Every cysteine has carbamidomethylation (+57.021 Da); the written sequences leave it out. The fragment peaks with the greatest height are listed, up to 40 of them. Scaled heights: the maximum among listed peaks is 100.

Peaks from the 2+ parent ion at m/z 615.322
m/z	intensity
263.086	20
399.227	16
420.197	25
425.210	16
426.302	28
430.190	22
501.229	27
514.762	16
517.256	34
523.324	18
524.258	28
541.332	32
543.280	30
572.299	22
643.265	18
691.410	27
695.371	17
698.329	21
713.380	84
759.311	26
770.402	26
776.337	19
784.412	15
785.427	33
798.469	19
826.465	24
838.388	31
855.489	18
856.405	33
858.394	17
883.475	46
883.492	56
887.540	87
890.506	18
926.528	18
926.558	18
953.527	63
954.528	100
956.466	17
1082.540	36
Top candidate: LGLGLSGDLGAQE, probability 99%
Modifications: none
Formula: C52H88N14O20
Theoretical neutral mass: 1228.6299 Da
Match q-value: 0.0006
Species: Caulobacter vibrioides
Neutral mass: 1228.629 Da
Termini: one end was not made by the enzyme
Residues whose order the peaks leave open: L1-L5, G7-D8, Q12-E13
Assigned peaks:
- y5, 517.256
- b6-H2O, 523.324
- b6, 541.332
- b8-H2O, 695.371
- b8, 713.380
- y8-NH3, 759.311
- y8, 776.337
- a9, 798.469
- b9, 826.465
- a10, 855.489
- b10, 883.492
- a11, 926.528
- b11, 954.528

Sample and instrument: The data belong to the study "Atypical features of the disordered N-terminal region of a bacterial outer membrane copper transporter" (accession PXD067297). Organism: Caulobacter vibrioides NA1000. Sample conditions: strain: NA1000; medium: PYE. Protease used: trypsin. These spectra were measured on timsTOF Pro.